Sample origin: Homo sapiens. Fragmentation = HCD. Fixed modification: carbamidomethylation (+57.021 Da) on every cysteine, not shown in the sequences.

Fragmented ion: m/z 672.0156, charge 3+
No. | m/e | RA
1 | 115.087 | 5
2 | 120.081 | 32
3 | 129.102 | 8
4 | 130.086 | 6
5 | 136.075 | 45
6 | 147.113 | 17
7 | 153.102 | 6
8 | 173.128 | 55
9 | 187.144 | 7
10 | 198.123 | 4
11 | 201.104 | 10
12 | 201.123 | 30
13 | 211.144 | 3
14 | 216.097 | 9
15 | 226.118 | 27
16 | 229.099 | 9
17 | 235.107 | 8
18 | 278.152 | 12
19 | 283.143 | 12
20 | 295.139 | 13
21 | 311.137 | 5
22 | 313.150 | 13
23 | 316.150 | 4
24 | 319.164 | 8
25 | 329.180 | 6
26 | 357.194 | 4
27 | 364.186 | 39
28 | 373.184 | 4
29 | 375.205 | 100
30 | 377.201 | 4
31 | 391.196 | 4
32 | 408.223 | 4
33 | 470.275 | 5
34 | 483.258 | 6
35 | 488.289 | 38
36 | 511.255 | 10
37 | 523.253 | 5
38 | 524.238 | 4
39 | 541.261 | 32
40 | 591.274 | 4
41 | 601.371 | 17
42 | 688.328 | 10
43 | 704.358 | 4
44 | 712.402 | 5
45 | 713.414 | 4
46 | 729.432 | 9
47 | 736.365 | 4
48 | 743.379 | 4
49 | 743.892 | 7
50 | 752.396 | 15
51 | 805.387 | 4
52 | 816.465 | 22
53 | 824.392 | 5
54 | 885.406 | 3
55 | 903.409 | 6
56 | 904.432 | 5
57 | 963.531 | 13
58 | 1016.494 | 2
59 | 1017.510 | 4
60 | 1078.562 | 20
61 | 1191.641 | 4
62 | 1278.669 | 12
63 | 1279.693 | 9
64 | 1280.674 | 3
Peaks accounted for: 147.113 [y1]; 278.152 [y2]; 375.205 [y3]; 488.289 [y4]; 601.371 [y5]; 729.432 [y6]; 816.465 [y7]; 963.531 [y8]; 1078.562 [y9]; 1191.641 [y10]; 1278.669 [y11]; 752.396 [y13++]; 201.123 [b2]; 364.186 [b3]; 511.255 [b4]; 736.365 [b6]; 129.102 [y1-H2O]; 130.086 [y1-NH3]; 357.194 [y3-H2O]; 470.275 [y4-H2O]; 712.402 [y6-NH3]; 805.387 [b7-H2O]; 173.128 [a2]; 483.258 [a4]; 198.123 [PQ-CO internal]; 201.104 [PM-CO internal]; 211.144 [LP internal]; 216.097 [QS internal]; 226.118 [PQ internal]; 229.099 [PM internal]; 235.107 [FS internal]; 283.143 [YF-CO internal]; 295.139 [PQS-H2O internal]; 311.137 [YF internal]; 313.150 [PQS internal]; 316.150 [SLD internal]; 329.180 [QSL internal]; 373.184 [FPQ internal]; 541.261 [PQSLD internal]; 688.328 [PQSLDF internal]; 120.081 [immonium F]; 136.075 [immonium Y]
Interpretation: SLYFPQSLDFSQILPMK
Estimated probability: 0.99
Alternatives: none
Calculated monoisotopic mass: 2013.0281 Da; Mass error: -1.6 ppm; Intensity explained: 87%; Backbone bonds with an ion: 14 of 16; Protein: Ubl carboxyl-terminal hydrolase 18 (USP18, Q9UMW8); Protein positions: 272-288; Organism: Homo sapiens; Neutral mass: 2013.025 Da; Order not shown by the fragments: S1-L2, P5-Q6